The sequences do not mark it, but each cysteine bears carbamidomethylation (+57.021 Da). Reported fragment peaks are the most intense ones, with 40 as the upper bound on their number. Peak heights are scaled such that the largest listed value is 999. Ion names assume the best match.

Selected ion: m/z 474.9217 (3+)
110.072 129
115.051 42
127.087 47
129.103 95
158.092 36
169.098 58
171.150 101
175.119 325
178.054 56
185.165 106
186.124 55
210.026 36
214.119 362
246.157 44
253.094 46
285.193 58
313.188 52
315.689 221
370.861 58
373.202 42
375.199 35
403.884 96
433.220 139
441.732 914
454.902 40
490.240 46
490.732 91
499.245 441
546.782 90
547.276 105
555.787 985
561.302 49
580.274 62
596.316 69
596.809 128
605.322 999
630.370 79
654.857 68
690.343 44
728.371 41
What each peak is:
y1	175.119
y5	630.370
y5^2	315.689
y6^2	373.202
y7^2	441.732
y8^2	499.245
y9^2	555.787
y10^2	605.322
y10^3	403.884
y11^2	654.857
b2	115.051
b3	214.119
b4	313.188
y1-17	158.092
y6-17	728.371
y7-17^2	433.220
y8-18^2	490.240
y8-17^2	490.732
y9-18^2	546.782
y9-17^2	547.276
y10-18^2	596.316
y10-17^2	596.809
a3	186.124
a4	285.193
DH internal	253.094
H immonium	110.072
Interpretation: GGVVIDHDRPTTR
Match confidence: 99%
PTMs: none | Chemical formula: C59H99N21O20 | Cleavages seen: 8 of 12 | Protein match: D-beta-D-heptose 7-phosphate kinase, domain I of bifunctional protein HldE (rfaEa, A0A0S4KTQ1) | Location: 128-140 | Precursor neutral mass: 1421.743 Da

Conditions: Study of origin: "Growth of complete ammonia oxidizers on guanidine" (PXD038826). Sample: Candidatus Nitrospira inopinata. Protein digestion was performed with trypsin. Spectra from Q Exactive HF, fragmentation method HCD.